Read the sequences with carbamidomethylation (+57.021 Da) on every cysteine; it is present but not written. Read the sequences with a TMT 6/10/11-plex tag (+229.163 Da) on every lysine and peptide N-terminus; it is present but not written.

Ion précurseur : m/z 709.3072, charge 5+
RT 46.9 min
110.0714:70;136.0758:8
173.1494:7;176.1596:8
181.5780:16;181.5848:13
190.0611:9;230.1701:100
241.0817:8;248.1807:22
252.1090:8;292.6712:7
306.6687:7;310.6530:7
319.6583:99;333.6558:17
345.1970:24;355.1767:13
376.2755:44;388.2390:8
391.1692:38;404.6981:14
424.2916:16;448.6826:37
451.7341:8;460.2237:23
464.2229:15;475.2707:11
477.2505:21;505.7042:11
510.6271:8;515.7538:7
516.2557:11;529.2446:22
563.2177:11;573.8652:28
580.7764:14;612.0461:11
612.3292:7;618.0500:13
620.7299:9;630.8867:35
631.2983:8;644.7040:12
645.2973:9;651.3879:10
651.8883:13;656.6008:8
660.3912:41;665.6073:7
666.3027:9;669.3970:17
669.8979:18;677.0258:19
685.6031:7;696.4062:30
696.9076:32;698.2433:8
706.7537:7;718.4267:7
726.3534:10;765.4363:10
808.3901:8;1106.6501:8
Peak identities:
whole tag 230.1701
imm. H 110.0714
y1 376.2755
b5-H3PO4²⁺ 391.1692
b6-H3PO4²⁺ 448.6826
y7²⁺ 630.8867
y8²⁺+i 696.9076
y8²⁺ 696.4062
y6²⁺ 573.8652
b1 345.1970
b2 460.2237
b3-H3PO4 529.2446
b4-H3PO4²⁺ 333.6558
y3²⁺ 424.2916
b8-H3PO4²⁺ 563.2177
b7-H3PO4²⁺ 505.7042
b9-H3PO4²⁺ 620.7299
b4-H3PO4 666.3027
b11-H3PO4²⁺ 706.7537
Shortlist: {"DDS[Phospho]HDDNDDGDNM[Oxidation]ENHMNGIENKK": 0.75, "DDS[Phospho]HDDNDDGDNMENHM[Oxidation]NGIENKK": 0.20}
Species: Plasmodium falciparum

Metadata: Biological source: Plasmodium falciparum 3D7. The protein sample was treated with trypsin for digestion. How were the spectra acquired? On Orbitrap Eclipse, using HCD.